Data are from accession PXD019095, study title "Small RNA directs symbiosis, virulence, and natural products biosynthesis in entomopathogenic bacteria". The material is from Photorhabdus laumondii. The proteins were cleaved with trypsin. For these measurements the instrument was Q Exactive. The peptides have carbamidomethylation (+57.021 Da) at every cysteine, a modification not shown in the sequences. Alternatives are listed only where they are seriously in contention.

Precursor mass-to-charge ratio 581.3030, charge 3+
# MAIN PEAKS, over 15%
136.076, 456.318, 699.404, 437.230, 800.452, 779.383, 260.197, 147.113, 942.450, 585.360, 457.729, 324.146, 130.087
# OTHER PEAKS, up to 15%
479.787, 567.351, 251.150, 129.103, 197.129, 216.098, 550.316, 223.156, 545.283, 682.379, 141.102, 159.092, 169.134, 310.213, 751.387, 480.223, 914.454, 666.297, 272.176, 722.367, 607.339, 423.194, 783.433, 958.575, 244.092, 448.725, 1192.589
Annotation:
* 147.113 = y1 +K
* 260.197 = y2 +L
* 456.318 = y4 +PV
* 585.360 = y5 +E
* 699.404 = y6 +N
* 800.452 = y7 +T
* 1192.589 = y11
* 437.230 = b3 +IWH
* 550.316 = b4 +I
* 607.339 = b5 +G
* 722.367 = b6 +N[Deamidated]
* 779.383 = b7 +G
* 942.450 = b8 +Y
* 129.103 = y1-H2O
* 130.087 = y1-NH3
* 567.351 = y5-H2O
* 682.379 = y6-NH3
* 783.433 = y7-NH3
* 272.176 = a2
* 751.387 = a7
* 914.454 = a8
* 169.134 = int PV-CO
* 197.129 = int PV
* 216.098 = int TN
* 223.156 = int HI-CO
* 244.092 = int NE
* 251.150 = int HI
* 310.213 = int PVL
* 324.146 = int WH
* 423.194 = int HIGN[Deamidated]
* 136.076 = imm. Y
* 159.092 = imm. W
Putative peptide: IWHIGN[Deamidated]GYTNEPVLK
Match confidence: confident
Lower-ranked matches: none close
Precursor error: +2.1 ppm | Matched intensity: 89% | Cleavages seen: 11 of 14 | Protein match: Succinylornithine transaminase (astC, Q7N2G7) | Position in protein: 71-85 | Precursor neutral mass: 1740.887 Da | Order not shown by the fragments: I1-H3, P12-V13